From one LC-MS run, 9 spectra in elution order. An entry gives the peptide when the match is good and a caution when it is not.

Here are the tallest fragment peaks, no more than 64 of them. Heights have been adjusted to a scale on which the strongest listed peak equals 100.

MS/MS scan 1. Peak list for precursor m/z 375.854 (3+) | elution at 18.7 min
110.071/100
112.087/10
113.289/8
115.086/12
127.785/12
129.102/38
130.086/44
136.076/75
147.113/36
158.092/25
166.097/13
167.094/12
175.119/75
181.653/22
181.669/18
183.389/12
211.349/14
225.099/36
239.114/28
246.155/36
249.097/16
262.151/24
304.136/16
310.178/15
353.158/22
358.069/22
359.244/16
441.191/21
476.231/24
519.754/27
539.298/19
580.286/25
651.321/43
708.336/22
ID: no reliable match

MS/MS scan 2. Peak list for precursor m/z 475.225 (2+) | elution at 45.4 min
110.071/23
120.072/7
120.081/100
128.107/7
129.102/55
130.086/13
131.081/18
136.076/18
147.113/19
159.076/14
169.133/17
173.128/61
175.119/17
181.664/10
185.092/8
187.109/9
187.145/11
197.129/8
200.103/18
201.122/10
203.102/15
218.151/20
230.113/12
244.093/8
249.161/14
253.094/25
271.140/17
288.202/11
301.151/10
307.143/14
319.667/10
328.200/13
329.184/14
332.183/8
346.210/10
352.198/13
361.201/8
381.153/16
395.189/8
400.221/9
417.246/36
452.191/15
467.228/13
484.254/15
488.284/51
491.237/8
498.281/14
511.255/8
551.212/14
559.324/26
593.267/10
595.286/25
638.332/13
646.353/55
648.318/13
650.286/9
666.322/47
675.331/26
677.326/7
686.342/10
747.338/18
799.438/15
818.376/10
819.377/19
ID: unknown
Seems to contain ions of: TLHDQALSAAAQAK [z=3] - y_1 at 147.113, y_2 at 218.151, y_3 at 346.210, b_3 at 352.198, y_4 at 417.246, b_4 at 467.228, y_5 at 488.284, y_6 at 559.324, b_5 at 595.286, y_7 at 646.353, b_6 at 666.322

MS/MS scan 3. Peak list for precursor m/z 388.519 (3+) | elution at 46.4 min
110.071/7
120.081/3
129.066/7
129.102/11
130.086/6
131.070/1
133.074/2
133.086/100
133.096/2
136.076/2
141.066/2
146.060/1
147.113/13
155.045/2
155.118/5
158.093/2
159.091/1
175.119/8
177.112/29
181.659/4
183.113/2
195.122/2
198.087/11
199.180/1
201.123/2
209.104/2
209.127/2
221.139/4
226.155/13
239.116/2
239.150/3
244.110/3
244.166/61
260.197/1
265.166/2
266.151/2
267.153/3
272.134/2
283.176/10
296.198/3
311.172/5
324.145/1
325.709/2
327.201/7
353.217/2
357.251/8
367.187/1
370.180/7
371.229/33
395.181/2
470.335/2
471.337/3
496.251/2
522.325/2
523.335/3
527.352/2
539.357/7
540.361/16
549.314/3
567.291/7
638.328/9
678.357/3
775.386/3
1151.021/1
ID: MAWHAAGTYR 85%
Peak labels: imm(H) at 110.071, imm(Y) at 136.076, y_1-17 at 158.093, imm(W) at 159.091, y_1 at 175.119, y_4 at 496.251, y_5 at 567.291, y_6 at 638.328, y_7 at 775.386

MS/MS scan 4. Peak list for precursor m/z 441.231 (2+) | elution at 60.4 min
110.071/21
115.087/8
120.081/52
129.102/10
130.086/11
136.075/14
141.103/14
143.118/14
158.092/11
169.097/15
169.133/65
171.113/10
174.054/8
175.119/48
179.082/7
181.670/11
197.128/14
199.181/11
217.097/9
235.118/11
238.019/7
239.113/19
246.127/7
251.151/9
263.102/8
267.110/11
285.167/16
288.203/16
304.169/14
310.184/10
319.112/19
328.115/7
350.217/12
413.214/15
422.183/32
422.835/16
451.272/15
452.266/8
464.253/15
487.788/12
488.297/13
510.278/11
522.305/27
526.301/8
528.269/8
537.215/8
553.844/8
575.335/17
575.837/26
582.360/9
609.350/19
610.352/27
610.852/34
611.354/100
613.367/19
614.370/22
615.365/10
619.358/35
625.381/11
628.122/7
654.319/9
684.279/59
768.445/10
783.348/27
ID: FDPAIYR 55%
Peak labels: imm(F) at 120.081, imm(Y) at 136.075, y_1-17 at 158.092, y_1 at 175.119, b_2 at 263.102, y_5^2+ at 310.184, y_3 at 451.272, y_4 at 522.305, y_5 at 619.358

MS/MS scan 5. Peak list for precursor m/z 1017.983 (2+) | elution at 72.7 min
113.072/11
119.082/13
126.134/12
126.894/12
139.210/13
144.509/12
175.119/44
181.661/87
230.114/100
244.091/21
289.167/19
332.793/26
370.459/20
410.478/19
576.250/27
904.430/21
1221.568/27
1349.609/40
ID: unassigned

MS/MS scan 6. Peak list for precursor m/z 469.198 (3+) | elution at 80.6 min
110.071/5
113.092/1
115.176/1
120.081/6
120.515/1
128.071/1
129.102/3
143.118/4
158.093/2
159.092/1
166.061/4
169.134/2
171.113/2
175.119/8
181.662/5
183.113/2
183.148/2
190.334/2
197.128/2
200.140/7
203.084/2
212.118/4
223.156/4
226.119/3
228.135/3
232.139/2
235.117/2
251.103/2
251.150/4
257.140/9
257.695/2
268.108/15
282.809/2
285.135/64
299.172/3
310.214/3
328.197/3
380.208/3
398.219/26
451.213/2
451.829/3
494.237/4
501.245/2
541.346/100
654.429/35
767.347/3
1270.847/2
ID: unknown

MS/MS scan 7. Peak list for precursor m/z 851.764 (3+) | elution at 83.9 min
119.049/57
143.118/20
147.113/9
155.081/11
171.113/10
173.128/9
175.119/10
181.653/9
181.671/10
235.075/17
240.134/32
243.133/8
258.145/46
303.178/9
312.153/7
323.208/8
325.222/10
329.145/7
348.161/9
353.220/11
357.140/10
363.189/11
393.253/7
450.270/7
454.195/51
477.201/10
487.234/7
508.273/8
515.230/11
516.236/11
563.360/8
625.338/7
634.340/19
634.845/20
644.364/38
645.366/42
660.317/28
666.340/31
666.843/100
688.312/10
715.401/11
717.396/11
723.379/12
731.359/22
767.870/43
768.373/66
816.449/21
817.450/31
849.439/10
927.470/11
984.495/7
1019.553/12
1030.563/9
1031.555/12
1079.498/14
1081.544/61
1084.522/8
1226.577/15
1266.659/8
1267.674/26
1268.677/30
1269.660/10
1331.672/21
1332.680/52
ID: unidentified
Seems to contain ions of: GISLPGM[Oxidation]NVTAPALSEK [z=2] - y_1 at 147.113, b_2 at 171.113, b_3 at 258.145, y_3 at 363.189, y_6 at 644.364, y_7 at 715.401, y_8 at 816.449

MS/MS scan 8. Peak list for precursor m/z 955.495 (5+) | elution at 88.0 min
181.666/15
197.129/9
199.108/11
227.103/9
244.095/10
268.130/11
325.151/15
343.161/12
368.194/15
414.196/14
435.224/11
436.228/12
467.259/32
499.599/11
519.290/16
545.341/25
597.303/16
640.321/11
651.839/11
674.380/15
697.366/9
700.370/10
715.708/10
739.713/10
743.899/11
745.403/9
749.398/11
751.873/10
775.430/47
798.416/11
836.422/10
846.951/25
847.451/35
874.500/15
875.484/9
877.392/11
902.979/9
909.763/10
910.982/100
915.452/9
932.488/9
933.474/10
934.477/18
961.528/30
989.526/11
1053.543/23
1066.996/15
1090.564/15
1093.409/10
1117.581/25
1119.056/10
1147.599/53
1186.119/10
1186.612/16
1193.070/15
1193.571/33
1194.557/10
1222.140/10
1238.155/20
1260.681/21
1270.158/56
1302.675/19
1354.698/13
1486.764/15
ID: unknown

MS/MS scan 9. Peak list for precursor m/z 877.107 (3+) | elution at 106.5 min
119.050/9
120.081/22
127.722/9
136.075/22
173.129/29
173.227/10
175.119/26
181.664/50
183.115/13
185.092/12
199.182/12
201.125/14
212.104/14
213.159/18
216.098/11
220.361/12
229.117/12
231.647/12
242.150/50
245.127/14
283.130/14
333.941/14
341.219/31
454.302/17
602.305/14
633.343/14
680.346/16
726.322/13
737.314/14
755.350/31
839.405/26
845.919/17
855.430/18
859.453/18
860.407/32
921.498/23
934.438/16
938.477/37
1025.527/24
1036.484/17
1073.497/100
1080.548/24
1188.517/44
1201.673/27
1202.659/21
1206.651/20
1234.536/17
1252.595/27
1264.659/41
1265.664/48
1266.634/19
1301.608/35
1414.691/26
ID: none found
Seems to contain ions of: LQVLLDPDEWEELR [z=2] - y_1 at 175.119, b_2 at 242.150, b_3 at 341.219, b_4 at 454.302, y_8 at 1073.497, y_9 at 1188.517, y_10 at 1301.608, y_11 at 1414.691

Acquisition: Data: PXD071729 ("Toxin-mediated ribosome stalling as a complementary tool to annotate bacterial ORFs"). Taxon: Mycobacterium tuberculosis H37Rv. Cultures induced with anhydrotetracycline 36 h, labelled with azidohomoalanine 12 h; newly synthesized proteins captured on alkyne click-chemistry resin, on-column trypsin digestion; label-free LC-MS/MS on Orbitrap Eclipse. Proteolysis: trypsin. Instrument of acquisition: Orbitrap Eclipse.